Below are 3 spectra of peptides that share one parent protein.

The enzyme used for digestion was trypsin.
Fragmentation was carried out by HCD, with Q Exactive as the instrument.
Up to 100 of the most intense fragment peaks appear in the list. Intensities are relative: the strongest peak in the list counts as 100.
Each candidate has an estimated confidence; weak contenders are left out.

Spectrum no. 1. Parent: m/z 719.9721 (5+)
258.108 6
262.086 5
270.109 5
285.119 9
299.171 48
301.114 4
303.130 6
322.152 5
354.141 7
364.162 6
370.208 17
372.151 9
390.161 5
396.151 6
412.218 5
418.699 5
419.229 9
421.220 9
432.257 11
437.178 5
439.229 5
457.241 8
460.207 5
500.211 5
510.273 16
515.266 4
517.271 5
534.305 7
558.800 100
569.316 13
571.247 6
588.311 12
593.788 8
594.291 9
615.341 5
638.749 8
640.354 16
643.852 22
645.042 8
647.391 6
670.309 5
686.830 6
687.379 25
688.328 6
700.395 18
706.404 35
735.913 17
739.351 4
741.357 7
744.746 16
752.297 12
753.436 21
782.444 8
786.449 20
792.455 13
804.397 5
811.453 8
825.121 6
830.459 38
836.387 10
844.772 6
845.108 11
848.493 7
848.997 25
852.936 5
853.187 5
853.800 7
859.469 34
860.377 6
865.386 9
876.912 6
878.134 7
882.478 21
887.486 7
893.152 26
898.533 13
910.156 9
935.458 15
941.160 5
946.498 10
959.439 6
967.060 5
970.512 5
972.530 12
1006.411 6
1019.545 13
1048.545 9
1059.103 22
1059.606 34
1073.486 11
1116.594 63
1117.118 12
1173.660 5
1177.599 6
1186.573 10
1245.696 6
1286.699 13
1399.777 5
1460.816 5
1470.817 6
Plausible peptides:
* GIQASSGSAC(+57.02)TSGSLDPSHVLLAIGLPHEIAHGSLR 99%
Explained peaks:
- 262.086: int(C(+57.02)T)
- 299.171: b3
- 303.130: int(ASSG)
- 322.152: int(PSH)
- 364.162: int(PHE)
- 370.208: b4
- 421.220: int(PSHV)
- 432.257: y4
- 437.178: int(DPSH)
- 439.229: b5-H2O
- 457.241: b5
- 510.273: y9++
- 534.305: int(PSHVL)
- 558.800: y10++
- 569.316: y5
- 615.341: y11++
- 640.354: y6
- 643.852: y12++
- 645.042: y18+++
- 647.391: int(PSHVLL)
- 670.309: b8-H2O
- 688.328: b8
- 700.395: y13++
- 706.404: y20+++
- 735.913: y14++
- 741.357: b9-H2O
- 744.746: y21+++
- 753.436: y7
- 782.444: y22+++
- 792.455: y15++
- 811.453: y23+++
- 830.459: y24+++
- 848.997: y16++
- 859.469: y25+++
- 882.478: y8
- 893.152: y26+++
- 898.533: y17++
- 946.498: y27+++
- 967.060: y18++
- 1019.545: y9
- 1059.103: y20++
- 1059.606: y20++ iso1
- 1116.594: y10
- 1286.699: y12
- 1399.777: y13
- 1470.817: y14

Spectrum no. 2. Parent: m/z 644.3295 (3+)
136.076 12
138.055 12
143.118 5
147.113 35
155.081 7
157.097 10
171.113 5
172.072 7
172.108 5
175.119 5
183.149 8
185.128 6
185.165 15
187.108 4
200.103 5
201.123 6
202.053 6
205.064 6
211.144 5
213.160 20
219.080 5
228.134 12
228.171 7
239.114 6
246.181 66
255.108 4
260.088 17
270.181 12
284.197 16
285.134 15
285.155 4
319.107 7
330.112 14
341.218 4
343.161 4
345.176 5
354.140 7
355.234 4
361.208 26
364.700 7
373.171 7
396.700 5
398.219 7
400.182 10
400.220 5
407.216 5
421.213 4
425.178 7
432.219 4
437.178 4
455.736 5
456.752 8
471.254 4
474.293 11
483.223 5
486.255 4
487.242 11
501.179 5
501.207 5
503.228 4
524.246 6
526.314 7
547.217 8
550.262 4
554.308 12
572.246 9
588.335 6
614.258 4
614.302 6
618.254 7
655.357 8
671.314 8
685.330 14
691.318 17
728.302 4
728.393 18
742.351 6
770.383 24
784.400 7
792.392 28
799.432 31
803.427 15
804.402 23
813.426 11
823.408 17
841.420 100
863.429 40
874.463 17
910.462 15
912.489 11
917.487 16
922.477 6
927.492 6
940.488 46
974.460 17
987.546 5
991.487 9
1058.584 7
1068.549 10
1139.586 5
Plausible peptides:
* GVIFHTDAVQAM(+15.99)GNLDVK 99%
Explained peaks:
- 143.118: int(AV-CO)
- 147.113: y1
- 157.097: b2
- 171.113: int(AV)
- 172.072: int(GN)
- 172.108: int(QA-CO)
- 185.165: int(VI-CO)
- 200.103: int(QA)
- 205.064: int(M(+15.99)G)
- 213.160: int(VI)
- 219.080: int(AM(+15.99))
- 228.134: int(VQ)
- 228.171: y2-H2O
- 239.114: int(HT)
- 246.181: y2
- 270.181: b3
- 285.134: int(FH)
- 285.155: int(GNL)
- 319.107: int(M(+15.99)GN)
- 343.161: int(NLD)
- 354.140: int(HTD)
- 361.208: y3
- 364.700: y7-CH4SO++
- 396.700: y7++
- 398.219: int(IFH)
- 400.182: int(GNLD)
- 400.220: y8-CH4SO++
- 421.213: b8++
- 425.178: int(HTDA)
- 432.219: y8++
- 474.293: y4
- 487.242: y9-H2O++
- 501.207: int(FHTD)
- 526.314: a5
- 554.308: b5
- 588.335: y5
- 655.357: b6
- 728.393: y7-CH4SO
- 770.383: b7
- 792.392: y7
- 799.432: y8-CH4SO
- 813.426: a8
- 823.408: b8-H2O
- 841.420: b8
- 863.429: y8
- 912.489: a9
- 922.477: b9-H2O
- 927.492: y9-CH4SO
- 940.488: b9
- 974.460: y9-NH3
- 991.487: y9
- 1068.549: b10
- 1139.586: b11

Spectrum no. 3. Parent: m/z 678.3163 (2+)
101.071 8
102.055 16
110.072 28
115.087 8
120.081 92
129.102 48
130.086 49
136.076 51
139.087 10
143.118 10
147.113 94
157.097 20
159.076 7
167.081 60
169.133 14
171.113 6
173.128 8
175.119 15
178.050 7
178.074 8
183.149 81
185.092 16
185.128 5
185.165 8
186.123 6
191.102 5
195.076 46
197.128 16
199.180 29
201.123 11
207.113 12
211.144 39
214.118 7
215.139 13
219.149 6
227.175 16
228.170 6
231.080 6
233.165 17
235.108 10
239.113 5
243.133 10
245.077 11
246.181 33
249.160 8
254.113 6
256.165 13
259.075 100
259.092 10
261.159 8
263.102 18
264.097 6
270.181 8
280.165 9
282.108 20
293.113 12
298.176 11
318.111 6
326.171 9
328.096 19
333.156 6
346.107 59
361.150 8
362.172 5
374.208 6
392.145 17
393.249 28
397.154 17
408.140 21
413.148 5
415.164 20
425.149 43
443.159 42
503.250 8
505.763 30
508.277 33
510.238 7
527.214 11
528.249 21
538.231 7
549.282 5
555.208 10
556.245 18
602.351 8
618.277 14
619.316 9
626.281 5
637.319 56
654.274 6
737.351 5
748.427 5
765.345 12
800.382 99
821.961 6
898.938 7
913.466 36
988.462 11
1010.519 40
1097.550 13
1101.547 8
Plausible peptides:
* (-17.03)-QM(+15.99)SPLYEDFVK 99%
Explained peaks:
- 101.071: imm Q
- 102.055: imm E
- 120.081: imm F
- 129.102: y1-H2O
- 130.086: y1-NH3
- 136.076: imm Y
- 147.113: y1
- 157.097: int(SP-CO)
- 167.081: int(SP-H2O)
- 183.149: int(PL-CO)
- 185.092: int(SP)
- 195.076: b2-CH4SO
- 211.144: int(PL)
- 228.170: y2-H2O
- 231.080: a2
- 235.108: int(DF-CO)
- 245.077: int(ED)
- 246.181: y2
- 259.075: b2
- 263.102: int(DF)
- 280.165: int(SPL-H2O)
- 282.108: b3-CH4SO
- 293.113: int(YE)
- 298.176: int(SPL)
- 318.111: a3
- 328.096: b3-H2O
- 346.107: b3
- 362.172: int(DFV)
- 374.208: int(PLY)
- 392.145: int(EDF)
- 393.249: y3
- 408.140: int(YED)
- 415.164: a4
- 425.149: b4-H2O
- 443.159: b4
- 503.250: int(PLYE)
- 505.763: y8++
- 508.277: y4
- 528.249: a5
- 538.231: b5-H2O
- 549.282: y9++
- 555.208: int(YEDF)
- 556.245: b5
- 618.277: int(PLYED)
- 637.319: y5
- 765.345: int(PLYEDF)
- 800.382: y6
- 913.466: y7
- 1010.519: y8
- 1097.550: y9

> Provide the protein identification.
Cysteine desulfurase IscS (iscS1, L7VQR6, Thermoclostridium stercorarium).

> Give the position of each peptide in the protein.
GVIFHTDAVQAMGNLDVK (172-189), GIQASSGSACTSGSLDPSHVLLAIGLPHEIAHGSLR (318-353), QMSPLYEDFVK (381-391).

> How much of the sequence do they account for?
Of 396 residues, they cover 65 (16%).